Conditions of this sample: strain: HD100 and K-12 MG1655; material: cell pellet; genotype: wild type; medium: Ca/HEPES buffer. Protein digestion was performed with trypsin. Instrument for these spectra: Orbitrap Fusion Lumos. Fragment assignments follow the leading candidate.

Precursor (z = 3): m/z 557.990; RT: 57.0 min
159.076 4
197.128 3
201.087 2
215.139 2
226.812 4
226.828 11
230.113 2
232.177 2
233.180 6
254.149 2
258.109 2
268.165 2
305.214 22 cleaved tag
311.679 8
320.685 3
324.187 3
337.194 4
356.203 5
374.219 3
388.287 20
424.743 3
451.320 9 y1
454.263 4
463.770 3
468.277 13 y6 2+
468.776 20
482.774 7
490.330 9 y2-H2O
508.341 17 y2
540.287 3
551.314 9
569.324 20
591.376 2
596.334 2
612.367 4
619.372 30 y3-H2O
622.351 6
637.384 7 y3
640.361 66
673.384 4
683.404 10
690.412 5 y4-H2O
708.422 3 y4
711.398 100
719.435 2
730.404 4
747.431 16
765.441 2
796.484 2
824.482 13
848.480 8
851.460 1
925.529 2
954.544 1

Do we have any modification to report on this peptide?
Yes, as follows: a TMTpro tag on the N-terminus and a TMTpro tag on K10.

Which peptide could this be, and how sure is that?
[TMTpro]-FDLGLNAEGK[TMTpro]
Certainty: confident
Also possible: none close

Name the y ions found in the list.
y1, y2, y3, y4 and y6.

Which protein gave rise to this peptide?
Carboxyl-terminal protease (AZI86_04545, A0A150WSR3), residues 69 to 78.

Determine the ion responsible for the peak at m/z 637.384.
Ion y3 is the peak at m/z 637.384: the last 3 residues (EGK), charge 1+.